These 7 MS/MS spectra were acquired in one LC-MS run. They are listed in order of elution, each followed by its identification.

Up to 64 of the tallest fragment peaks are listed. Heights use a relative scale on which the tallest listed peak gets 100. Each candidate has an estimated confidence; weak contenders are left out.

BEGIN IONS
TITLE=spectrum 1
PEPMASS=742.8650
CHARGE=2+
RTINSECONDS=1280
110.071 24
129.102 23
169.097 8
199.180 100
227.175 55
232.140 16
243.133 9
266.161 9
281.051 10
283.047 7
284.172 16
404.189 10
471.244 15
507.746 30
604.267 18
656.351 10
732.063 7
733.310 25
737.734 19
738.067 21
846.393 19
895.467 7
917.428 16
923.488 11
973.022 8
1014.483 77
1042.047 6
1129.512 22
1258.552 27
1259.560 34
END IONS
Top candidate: LIEDPALEAEGDGR (prob. 99%)
Mods: none
Elemental formula: C62H101N17O25
Explained intensity: 73%
Cleavages seen: 9 of 13
Fragment assignments:
- 199.180: a2
- 1014.483: y10
- 227.175: b2
- 1259.560: y12 iso1
- 507.746: y10^2+
- 1258.552: y12
- 733.310: y7
- 1129.512: y11
- 846.393: y8
- 604.267: y6
- 232.140: y2
- 917.428: y9
- 471.244: b4
- 404.189: y4
- 243.133: int. IE
- 169.097: int. PA

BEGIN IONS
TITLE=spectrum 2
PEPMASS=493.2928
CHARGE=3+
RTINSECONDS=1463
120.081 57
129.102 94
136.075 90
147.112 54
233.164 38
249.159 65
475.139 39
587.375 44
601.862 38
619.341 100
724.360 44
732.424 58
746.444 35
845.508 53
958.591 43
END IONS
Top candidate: IYDKLLINSSLAK (prob. 90%)
Mods: none
Elemental formula: C68H116N16O20
Explained intensity: 69%
Cleavages seen: 5 of 12
Fragment assignments:
- 619.341: y6
- 129.102: y1-H2O
- 136.075: imm Y
- 249.159: a2
- 732.424: y7
- 147.112: y1
- 845.508: y8
- 958.591: y9
- 746.444: b6

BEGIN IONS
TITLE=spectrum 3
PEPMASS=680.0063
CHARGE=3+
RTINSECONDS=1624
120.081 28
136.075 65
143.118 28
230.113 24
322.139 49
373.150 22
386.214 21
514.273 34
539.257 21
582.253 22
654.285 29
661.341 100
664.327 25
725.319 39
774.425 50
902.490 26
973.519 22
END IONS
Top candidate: TGYLVEM(+15.99)GPTAQIFQNPR (prob. 90%)
Mods: oxidation on M7
Elemental formula: C90H140N24O28S
Explained intensity: 65%
Cleavages seen: 7 of 17
Fragment assignments:
- 661.341: y5
- 136.075: imm Y
- 774.425: y6
- 322.139: b3
- 514.273: y4
- 120.081: imm F
- 902.490: y7
- 973.519: y8
- 386.214: y3

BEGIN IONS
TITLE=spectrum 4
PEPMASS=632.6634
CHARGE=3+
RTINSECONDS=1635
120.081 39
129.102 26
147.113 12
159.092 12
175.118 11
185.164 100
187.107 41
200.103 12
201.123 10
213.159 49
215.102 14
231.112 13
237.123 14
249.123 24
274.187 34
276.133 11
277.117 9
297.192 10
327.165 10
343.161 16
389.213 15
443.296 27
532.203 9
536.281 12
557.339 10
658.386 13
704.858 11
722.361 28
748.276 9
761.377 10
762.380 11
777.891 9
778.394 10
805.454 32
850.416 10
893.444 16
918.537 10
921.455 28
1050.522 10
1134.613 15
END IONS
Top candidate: LVEFGDTDTLFTNPAKK (prob. 99%)
Mods: none
Elemental formula: C86H134N20O28
Explained intensity: 53%
Cleavages seen: 9 of 16
Fragment assignments:
- 185.164: a2
- 213.159: b2
- 120.081: imm F
- 805.454: y7
- 443.296: y4
- 129.102: y1-H2O
- 249.123: int. FT
- 1134.613: y10
- 658.386: y6
- 231.112: int. FT-H2O
- 147.113: y1
- 918.537: y8
- 557.339: y5
- 778.394: y14^2+ iso1
- 297.192: int. PAK
- 277.117: int. EF
- 777.891: y14^2+
Apparently also in the isolation window: DVQAQWFDVR (2+), giving y1 175.118, b2 215.102, y2 274.187, b3 343.161, y3 389.213, y4 536.281, y5 722.361, y6 850.416, y7 921.455

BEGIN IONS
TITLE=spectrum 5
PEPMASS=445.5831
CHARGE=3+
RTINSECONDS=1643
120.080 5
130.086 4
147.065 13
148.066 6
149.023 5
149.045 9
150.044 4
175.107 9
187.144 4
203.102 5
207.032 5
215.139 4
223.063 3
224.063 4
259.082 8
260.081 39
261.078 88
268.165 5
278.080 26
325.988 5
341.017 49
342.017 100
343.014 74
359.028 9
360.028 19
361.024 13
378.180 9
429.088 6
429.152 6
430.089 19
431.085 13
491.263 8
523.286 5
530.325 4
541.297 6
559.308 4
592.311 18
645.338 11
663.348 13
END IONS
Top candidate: TTLTAAIATIC(+57.02)AK (prob. 90%)
Mods: carbamidomethylation on C11
Elemental formula: C57H103N15O19S
Explained intensity: 14%
Cleavages seen: 6 of 12
Fragment assignments:
- 592.311: y5
- 663.348: y6
- 645.338: y6-H2O
- 378.180: y3
- 175.107: a2
- 491.263: y4
- 541.297: b6-H2O
- 203.102: b2
- 559.308: b6
- 130.086: y1-NH3

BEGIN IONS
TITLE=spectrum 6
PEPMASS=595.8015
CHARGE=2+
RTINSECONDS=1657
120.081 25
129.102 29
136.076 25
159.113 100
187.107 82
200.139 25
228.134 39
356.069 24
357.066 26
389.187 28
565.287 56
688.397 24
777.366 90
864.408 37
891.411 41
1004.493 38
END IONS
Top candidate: SVINPDGFWR (prob. 90%)
Mods: none
Elemental formula: C55H79N15O15
Explained intensity: 76%
Cleavages seen: 4 of 9
Fragment assignments:
- 159.113: a2
- 777.366: y6
- 187.107: b2
- 565.287: y4
- 891.411: y7
- 228.134: int. IN
- 1004.493: y8
- 389.187: y6^2+
- 200.139: int. IN-CO
- 120.081: imm F

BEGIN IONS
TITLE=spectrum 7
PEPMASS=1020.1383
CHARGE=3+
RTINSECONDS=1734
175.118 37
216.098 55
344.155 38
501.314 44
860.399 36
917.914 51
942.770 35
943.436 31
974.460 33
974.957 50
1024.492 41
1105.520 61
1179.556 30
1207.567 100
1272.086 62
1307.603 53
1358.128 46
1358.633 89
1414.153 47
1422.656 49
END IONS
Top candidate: SQQTAEGFYVLDEC(+57.02)ELRDTAEDGGIVR (prob. 90%)
Mods: carbamidomethylation on C14
Elemental formula: C128H200N36O49S
Explained intensity: 77%
Cleavages seen: 11 of 26
Fragment assignments:
- 1207.567: y21^2+
- 1358.633: y24^2+ iso1
- 1272.086: y22^2+
- 1105.520: y19^2+
- 216.098: b2
- 1307.603: y23^2+
- 917.914: y16^2+
- 974.957: y17^2+ iso1
- 1358.128: y24^2+
- 501.314: y5
- 344.155: b3
- 175.118: y1
- 860.399: y15^2+
- 974.460: y17^2+

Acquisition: Metaproteomic analysis of biological traces recovered from historical garments to identify proteins from humans, microbes and other organisms. Thirteen textile samples were analysed. Experimental condition: material: biological traces on historical clothing; extract: SDS-PAGE single band, trypsin digest. The proteins had been digested by trypsin. The instrument in this experiment was Orbitrap Astral.